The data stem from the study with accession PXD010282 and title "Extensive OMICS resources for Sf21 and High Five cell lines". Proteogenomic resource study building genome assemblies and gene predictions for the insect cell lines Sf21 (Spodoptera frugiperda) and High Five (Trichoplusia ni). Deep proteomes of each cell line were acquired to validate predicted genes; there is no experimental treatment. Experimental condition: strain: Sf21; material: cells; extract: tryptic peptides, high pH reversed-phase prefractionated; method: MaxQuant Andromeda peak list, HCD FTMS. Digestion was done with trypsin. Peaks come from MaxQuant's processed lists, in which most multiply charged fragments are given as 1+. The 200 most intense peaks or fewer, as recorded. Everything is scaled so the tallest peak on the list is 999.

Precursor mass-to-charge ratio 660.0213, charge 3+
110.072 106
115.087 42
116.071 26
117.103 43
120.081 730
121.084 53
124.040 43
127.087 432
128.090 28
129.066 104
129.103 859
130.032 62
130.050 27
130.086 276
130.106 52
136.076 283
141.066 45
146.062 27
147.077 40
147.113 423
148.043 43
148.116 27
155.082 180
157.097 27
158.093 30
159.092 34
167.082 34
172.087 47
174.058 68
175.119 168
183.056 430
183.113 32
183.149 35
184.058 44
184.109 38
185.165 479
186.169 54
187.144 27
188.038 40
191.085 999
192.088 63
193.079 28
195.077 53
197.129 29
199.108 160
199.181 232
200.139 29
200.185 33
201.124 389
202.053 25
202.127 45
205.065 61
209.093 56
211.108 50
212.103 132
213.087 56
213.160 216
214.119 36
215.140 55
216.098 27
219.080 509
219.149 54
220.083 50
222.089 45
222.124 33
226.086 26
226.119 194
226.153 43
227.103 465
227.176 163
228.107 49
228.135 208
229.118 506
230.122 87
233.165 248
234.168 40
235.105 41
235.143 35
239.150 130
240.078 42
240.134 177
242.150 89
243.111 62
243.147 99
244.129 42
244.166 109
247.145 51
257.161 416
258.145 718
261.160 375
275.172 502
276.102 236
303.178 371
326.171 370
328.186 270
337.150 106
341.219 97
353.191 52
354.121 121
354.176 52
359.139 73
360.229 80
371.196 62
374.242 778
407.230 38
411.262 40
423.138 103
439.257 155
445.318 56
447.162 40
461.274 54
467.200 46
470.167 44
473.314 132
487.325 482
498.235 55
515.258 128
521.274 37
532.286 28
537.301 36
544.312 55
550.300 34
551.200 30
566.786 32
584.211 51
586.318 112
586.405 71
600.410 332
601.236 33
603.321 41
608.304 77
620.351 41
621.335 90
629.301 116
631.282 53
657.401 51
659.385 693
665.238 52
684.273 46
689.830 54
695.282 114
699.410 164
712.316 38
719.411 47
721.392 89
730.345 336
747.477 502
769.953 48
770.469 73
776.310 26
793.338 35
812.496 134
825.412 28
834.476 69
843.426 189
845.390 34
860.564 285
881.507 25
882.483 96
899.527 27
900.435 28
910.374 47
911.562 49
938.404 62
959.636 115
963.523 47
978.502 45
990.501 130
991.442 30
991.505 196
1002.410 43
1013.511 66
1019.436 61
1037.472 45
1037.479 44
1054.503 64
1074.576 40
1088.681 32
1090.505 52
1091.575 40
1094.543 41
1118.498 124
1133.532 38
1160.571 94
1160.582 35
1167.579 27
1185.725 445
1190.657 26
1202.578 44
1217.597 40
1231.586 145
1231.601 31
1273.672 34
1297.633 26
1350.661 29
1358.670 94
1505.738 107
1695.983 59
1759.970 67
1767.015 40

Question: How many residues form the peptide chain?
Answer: The peptide is 17 residues long.

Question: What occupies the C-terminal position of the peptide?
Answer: Lysine, symbol K.

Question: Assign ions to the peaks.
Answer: 147.113 [y1 +K], 275.172 [y2 +Q], 374.242 [y3 +V], 487.325 [y4 +L], 244.166 [y4^2], 600.410 [y5 +L], 747.477 [y6 +F], 860.564 [y7 +L], 959.636 [y8 +V], 1088.681 [y9 +E], 1185.725 [y10 +P], 1759.970 [y15], 219.080 [b2 +M[Oxidation]A], 276.102 [b3 +G], 423.138 [b4 +M[Oxidation]], 551.200 [b5 +Q], 665.238 [b6 +N], 793.338 [b7 +K], 1019.436 [b9 +PE], 1118.498 [b10 +V], 1231.586 [b11 +L], 689.830 [b12^2 +F], 129.103 [y1-H2O], 130.086 [y1-NH3], 257.161 [y2-H2O], 258.145 [y2-NH3], 769.953 [y13-NH3^2], 1695.983 [y15-CH4SO], 1767.015 [y16-CH4SO], 155.082 [b2-CH4SO], 212.103 [b3-CH4SO], 359.139 [b4-CH4SO], 776.310 [b7-NH3], 1002.410 [b9-NH3], 1054.503 [b10-CH4SO], 1167.579 [b11-CH4SO], 191.085 [a2], 991.442 [a9], 1090.505 [a10], 326.171 [int. PEV], 341.219 [int. LVQ], 360.229 [int. VLF], 439.257 [int. PEVL], 473.314 [int. VLFL], 699.410 [int. PEVLFL], 120.081 [imm(F)], 121.084 [imm(F)+i], 148.116 [y1+i], 192.088 [a2+i], 220.083 [b2+i]

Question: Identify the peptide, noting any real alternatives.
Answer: M[Oxidation]AGM[Oxidation]QNKPEVLFLLVQK
Reliability: very strong
Alternative assignments: none found

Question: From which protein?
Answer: Protein argonaute-2 isoform X1 (LOC118265413, A0A9R0F667, Spodoptera frugiperda), residues 958 to 974 (other genes whose proteins hold it: 3).